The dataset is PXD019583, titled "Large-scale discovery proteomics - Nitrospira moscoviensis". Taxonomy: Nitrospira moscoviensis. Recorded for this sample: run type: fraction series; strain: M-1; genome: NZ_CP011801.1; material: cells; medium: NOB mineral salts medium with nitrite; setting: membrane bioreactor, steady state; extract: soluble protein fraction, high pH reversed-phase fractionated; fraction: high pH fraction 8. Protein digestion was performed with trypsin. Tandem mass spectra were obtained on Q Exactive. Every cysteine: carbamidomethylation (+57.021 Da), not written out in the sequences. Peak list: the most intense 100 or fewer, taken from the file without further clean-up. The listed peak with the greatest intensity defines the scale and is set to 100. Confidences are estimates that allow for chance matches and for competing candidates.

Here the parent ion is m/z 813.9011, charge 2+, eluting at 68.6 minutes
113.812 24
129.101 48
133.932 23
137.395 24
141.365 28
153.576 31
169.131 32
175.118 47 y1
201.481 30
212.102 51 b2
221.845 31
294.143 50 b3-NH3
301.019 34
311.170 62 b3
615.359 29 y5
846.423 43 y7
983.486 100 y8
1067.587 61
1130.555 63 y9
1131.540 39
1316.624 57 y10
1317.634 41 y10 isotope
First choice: NPVWFHACPPFVR
Certainty: 99%
Mass error: -3.0 ppm
Share of listed intensity explained: 57%
Cleavages seen: 7 of 12
Protein's organism: Nitrospira moscoviensis
Observed mass: 1625.788 Da
Residues the ladder does not order: N1-P2, A7-C8, P9-V12